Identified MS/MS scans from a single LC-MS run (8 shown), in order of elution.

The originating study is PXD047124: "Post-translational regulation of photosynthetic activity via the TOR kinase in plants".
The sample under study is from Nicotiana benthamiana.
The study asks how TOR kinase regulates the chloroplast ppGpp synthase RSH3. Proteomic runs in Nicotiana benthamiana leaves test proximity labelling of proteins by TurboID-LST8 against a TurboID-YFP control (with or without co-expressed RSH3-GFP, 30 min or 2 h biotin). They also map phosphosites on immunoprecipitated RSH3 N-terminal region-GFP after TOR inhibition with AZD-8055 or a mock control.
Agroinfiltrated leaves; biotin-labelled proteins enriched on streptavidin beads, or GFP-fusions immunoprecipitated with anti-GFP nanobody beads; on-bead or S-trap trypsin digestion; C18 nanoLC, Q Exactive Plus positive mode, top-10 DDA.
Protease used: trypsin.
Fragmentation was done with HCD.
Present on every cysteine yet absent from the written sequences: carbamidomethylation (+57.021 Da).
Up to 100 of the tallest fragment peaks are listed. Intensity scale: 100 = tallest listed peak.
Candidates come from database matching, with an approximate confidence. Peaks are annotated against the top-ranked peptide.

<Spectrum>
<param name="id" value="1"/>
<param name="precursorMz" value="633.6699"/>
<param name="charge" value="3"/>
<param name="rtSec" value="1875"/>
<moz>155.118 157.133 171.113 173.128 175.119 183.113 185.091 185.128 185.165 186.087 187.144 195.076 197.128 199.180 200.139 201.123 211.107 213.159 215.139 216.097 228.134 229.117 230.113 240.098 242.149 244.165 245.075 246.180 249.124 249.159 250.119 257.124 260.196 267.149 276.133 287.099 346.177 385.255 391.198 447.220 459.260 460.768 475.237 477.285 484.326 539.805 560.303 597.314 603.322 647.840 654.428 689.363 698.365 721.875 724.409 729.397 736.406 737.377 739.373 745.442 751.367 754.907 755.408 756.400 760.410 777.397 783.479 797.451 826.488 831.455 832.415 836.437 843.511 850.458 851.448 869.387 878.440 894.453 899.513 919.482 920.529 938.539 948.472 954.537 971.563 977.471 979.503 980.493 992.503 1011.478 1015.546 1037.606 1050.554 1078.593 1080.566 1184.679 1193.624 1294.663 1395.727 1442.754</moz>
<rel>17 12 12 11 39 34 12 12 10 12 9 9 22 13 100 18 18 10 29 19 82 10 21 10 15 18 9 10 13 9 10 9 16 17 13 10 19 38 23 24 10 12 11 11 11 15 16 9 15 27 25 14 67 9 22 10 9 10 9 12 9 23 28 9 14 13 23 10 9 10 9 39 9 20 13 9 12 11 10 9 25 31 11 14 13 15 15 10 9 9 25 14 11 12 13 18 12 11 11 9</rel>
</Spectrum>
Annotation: 175.119 is y1 +R, 385.255 is y3 +PL, 484.326 is y4 +V, 654.428 is y6 +GL, 783.479 is y7 +E, 920.529 is y8 +H, 460.768 is y8^2+, 1078.593 is y10 +GT, 539.805 is y10^2+, 1193.624 is y11 +D, 597.314 is y11^2+, 1294.663 is y12 +T, 647.840 is y12^2+, 1395.727 is y13 +T, 698.365 is y13^2+, 754.907 is y14^2+ +L, 836.437 is y15^2+ +Y, 228.134 is b2 +LN, 391.198 is b3 +Y, 211.107 is b2-17, 200.139 is a2, 755.408 is y14^2+ M+1
Candidate peptides: {"LNYLTTDGTHEGLVPLR": 0.99}

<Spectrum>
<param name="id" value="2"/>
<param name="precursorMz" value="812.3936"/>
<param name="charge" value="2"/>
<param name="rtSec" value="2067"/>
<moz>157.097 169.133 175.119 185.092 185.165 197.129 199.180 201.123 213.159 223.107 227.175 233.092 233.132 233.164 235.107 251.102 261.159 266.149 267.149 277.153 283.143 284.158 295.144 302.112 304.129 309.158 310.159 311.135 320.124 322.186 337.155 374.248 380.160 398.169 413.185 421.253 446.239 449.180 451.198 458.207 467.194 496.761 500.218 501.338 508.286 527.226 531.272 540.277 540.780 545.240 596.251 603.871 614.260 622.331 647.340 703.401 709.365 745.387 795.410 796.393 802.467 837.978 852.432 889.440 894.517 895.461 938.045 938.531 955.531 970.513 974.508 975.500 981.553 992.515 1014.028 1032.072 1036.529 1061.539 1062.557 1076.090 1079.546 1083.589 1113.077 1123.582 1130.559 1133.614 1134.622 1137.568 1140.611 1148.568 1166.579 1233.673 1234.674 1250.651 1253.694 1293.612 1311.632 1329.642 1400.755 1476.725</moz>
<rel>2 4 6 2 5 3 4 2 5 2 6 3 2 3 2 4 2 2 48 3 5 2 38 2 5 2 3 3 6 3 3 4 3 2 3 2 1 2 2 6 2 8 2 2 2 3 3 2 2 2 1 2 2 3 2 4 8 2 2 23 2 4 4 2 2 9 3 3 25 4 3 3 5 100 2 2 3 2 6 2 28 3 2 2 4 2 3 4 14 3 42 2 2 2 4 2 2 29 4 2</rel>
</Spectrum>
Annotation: 175.119 is y1 +R, 322.186 is y2 +F, 421.253 is y3 +V, 508.286 is y4 +S, 622.331 is y5 +N, 709.365 is y6 +S, 796.393 is y7 +S, 895.461 is y8 +V, 992.515 is y9 +P, 496.761 is y9^2+, 1079.546 is y10 +S, 540.277 is y10^2+, 1166.579 is y11 +S, 1329.642 is y12 +Y, 295.144 is b2 +FF, 458.207 is b3 +Y, 545.240 is b4 +S, 974.508 is y9-18, 1061.539 is y10-18, 531.272 is y10-18^2+, 1148.568 is y11-18, 1311.632 is y12-18, 527.226 is b4-18, 614.260 is b5-18, 267.149 is a2, 157.097 is SP-28 internal, 169.133 is PV-28 internal, 185.092 is SP internal, 197.129 is PV internal, 223.107 is YS-28 internal, 233.092 is YS-18 internal, 251.102 is YS internal, 266.149 is SPV-18 internal, 284.158 is SPV internal, 380.160 is FYS-18 internal, 398.169 is FYS internal, 540.780 is y10^2+ M+1
Candidate peptides: {"FFYSSPVSSNSVFR": 0.99}

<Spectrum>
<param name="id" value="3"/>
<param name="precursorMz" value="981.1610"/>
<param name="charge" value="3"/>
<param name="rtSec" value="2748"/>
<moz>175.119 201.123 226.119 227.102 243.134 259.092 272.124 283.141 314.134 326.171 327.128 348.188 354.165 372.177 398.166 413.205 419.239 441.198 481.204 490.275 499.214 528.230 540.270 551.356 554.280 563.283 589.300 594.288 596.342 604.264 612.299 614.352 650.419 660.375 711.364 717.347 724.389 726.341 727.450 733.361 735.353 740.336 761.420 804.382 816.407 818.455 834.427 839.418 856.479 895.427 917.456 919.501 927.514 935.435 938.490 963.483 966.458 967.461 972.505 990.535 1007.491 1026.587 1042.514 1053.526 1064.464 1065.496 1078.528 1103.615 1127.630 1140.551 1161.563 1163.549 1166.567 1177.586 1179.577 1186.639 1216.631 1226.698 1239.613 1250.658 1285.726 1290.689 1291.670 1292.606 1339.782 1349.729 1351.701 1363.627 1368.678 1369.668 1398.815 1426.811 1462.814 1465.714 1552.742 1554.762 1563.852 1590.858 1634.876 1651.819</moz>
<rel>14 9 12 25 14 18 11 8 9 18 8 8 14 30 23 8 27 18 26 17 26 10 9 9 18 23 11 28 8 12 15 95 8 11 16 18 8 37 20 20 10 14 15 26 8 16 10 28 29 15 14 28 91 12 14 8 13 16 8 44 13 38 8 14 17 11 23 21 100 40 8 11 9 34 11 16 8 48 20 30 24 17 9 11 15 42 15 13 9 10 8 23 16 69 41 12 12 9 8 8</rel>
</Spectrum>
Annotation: 348.188 is y3 +SNK, 563.283 is y5 +SQ, 726.341 is y6 +Y, 839.418 is y7 +I, 938.490 is y8 +V, 1053.526 is y9 +D, 1140.551 is y10 +S, 1239.613 is y11 +V, 1368.678 is y12 +E, 1465.714 is y13 +P, 733.361 is y13^2+, 1552.742 is y14 +S, 1651.819 is y15 +V, 740.336 is b7, 1007.491 is b10 +PIG, 1078.528 is b11 +A, 1177.586 is b12 +V, 1290.689 is b13 +L, 314.134 is SPE internal, 326.171 is PEV internal, 413.205 is VSPE internal, 528.230 is PEVSD internal, 551.356 is PIGAVL internal
Candidate peptides: {"ALSSAYM[Oxidation]PIGAVLVSPEVSDVIYSQSNK": 0.90}
Probably mixed in: DPNATIVM[Oxidation]LATGTGIAPFR (2+), giving 175.119 is y1, 327.128 is b3, 398.166 is b4, 419.239 is y3, 490.275 is y4, 499.214 is b5, 612.299 is b6, 711.364 is b7, 818.455 is y8, 919.501 is y9, 990.535 is y10, 1103.615 is y11, 1250.658 is y12, 1349.729 is y13, 1462.814 is y14, 1563.852 is y15

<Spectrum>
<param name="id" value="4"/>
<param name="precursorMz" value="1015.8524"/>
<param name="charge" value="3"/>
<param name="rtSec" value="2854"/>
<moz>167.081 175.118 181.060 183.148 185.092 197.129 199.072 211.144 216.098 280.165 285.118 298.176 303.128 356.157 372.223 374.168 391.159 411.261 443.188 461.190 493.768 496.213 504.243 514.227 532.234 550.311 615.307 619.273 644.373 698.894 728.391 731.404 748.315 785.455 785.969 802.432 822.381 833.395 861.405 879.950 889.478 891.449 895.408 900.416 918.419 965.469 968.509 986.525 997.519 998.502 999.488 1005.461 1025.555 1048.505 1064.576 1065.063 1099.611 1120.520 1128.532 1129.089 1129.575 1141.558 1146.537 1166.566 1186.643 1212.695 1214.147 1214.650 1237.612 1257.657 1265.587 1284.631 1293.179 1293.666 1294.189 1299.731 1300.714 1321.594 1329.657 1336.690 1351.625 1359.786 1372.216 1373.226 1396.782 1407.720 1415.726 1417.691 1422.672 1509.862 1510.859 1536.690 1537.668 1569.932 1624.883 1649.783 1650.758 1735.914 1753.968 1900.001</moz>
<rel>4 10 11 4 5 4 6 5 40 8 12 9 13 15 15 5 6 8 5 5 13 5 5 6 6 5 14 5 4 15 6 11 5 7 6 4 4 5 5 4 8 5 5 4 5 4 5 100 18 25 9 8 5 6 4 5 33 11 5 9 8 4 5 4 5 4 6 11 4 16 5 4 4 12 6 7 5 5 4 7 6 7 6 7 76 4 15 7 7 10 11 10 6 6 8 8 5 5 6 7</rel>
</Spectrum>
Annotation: 372.223 is y3 +PQK, 644.373 is y6 +SGK, 731.404 is y7 +S, 802.432 is y8 +A, 889.478 is y9 +S, 986.525 is y10 +P, 493.768 is y10^2+, 1099.611 is y11 +L, 550.311 is y11^2+, 1212.695 is y12 +I, 1299.731 is y13 +S, 1396.782 is y14 +P, 698.894 is y14^2+, 1509.862 is y15 +L, 1624.883 is y16 +D, 1900.001 is y18 +FQ, 1064.576 is y20^2+ +DL, 1129.089 is y21^2+ +E, 1214.147 is y23^2+ +GI, 1257.657 is y24^2+ +S, 1293.179 is y25^2+ +A, 1336.690 is y26^2+ +S, 1372.216 is y27^2+ +A, 1415.726 is y28^2+ +S, 216.098 is b2 +SQ, 303.128 is b3 +S, 374.168 is b4 +A, 532.234 is b6 +SA, 619.273 is b7 +S, 918.419 is b10 +GIE, 1146.537 is b12 +DL, 1536.690 is b15 +FQD, 1649.783 is b16 +L, 968.509 is y10-18, 1735.914 is y17-17, 199.072 is b2-17, 285.118 is b3-18, 356.157 is b4-18, 443.188 is b5-18, 514.227 is b6-18, 900.416 is b10-18, 1128.532 is b12-18, 504.243 is a6, 167.081 is PS-18 internal, 183.148 is LP-28 internal, 185.092 is PS internal, 211.144 is LP internal, 280.165 is LPS-18 internal, 298.176 is LPS internal, 391.159 is FQD internal, 411.261 is LPSI internal, 1214.650 is y23^2+ M+1, 1510.859 is y15 M+1
Candidate peptides: {"SQSASASGIEDLFQDLPSILPSASSGKPQK": 0.99}

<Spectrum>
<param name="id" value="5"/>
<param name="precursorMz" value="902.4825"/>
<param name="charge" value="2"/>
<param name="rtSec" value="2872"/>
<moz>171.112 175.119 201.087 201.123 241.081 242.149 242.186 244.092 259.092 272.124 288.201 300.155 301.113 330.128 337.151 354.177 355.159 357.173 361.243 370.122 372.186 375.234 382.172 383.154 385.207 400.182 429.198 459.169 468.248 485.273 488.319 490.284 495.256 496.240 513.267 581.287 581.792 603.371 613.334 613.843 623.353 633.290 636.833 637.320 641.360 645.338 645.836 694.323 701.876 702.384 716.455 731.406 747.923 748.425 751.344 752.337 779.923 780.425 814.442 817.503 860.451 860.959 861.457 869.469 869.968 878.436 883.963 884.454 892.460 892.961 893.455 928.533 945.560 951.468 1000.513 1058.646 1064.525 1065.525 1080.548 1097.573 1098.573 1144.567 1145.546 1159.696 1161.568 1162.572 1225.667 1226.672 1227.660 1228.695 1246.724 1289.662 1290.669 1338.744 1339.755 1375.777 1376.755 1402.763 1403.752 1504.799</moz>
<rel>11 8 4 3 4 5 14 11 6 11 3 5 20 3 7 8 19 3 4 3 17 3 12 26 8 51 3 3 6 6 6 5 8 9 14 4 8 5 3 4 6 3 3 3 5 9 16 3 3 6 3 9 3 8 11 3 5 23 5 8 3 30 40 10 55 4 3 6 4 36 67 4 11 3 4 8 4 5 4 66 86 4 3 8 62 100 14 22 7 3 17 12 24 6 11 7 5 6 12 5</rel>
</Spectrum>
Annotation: 361.243 is y3 +TLK, 490.284 is y4 +E, 603.371 is y5 +L, 716.455 is y6 +L, 817.503 is y7 +T, 945.560 is y8 +Q, 1058.646 is y9 +L, 1159.696 is y10 +T, 1246.724 is y11 +S, 1375.777 is y12 +E, 1504.799 is y13 +E, 171.112 is b2 +VA, 300.155 is b3 +E, 429.198 is b4 +E, 242.186 is y2-18, 928.533 is y8-17
Candidate peptides: {"VAEEESTLQTLLETLK": 0.90}

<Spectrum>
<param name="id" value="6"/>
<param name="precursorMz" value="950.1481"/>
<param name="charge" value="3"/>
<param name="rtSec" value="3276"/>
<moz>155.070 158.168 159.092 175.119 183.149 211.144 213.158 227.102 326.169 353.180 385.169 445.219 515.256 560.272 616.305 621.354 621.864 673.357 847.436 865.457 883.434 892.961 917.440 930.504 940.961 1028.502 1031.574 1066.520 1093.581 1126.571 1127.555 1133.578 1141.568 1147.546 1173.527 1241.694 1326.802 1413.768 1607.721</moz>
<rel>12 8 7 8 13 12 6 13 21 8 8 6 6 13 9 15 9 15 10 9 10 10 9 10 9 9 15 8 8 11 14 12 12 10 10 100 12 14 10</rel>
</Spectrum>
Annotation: 930.504 is y8, 1031.574 is y9 +T, 1241.694 is y11 +PL, 621.354 is y11^2+, 1413.768 is y13 +AT, 560.272 is b5, 673.357 is b6 +L, 847.436 is b8 +SS, 1607.721 is b16, 892.961 is y17-18^2+, 1028.502 is b10-18, 183.149 is PL-28 internal, 211.144 is PL internal, 213.158 is VL internal, 227.102 is PE internal, 326.169 is PEV internal
Candidate peptides: {"FSPEVLSSAQNAGM[Oxidation]ATPLTEVIDDVLK": 0.90}

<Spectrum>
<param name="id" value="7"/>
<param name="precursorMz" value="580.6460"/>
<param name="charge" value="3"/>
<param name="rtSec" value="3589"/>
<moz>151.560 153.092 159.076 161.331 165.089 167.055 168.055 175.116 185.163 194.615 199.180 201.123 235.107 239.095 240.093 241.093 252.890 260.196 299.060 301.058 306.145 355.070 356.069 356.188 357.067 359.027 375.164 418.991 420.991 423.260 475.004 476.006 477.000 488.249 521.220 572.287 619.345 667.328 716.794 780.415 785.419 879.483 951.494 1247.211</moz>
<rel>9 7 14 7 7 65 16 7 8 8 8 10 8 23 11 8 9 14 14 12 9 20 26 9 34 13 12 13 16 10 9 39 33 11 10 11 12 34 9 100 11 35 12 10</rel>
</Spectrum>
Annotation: 260.196 is y2 +LK, 423.260 is y3 +Y, 667.328 is y5 +DE, 780.415 is y6 +L, 879.483 is y7 +V, 159.076 is b2 +SA, 306.145 is b3 +F, 619.345 is b6 +SLL, 375.164 is b4-18, 488.249 is b5-18, 521.220 is LDEY internal
Candidate peptides: {"SAFSLLNQVLDEYLK": 0.99}

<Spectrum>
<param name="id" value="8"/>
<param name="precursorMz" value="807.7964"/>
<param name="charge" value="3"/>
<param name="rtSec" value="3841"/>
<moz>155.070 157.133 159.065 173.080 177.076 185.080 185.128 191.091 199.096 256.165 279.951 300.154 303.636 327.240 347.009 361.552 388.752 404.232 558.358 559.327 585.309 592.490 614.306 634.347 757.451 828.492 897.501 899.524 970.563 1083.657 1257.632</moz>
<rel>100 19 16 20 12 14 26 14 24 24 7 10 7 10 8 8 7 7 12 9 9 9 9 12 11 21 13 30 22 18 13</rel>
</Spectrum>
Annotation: 558.358 is y6, 757.451 is y8 +QA, 828.492 is y9 +A, 899.524 is y10 +A, 970.563 is y11 +A, 1083.657 is y12 +I, 185.128 is b2 +AI, 256.165 is b3 +A, 897.501 is b10, 327.240 is y3-18, 157.133 is a2, 300.154 is VAE internal
Candidate peptides: {"AIAVAEATAVVAEAAIAAAQAAAAVVK": 0.90}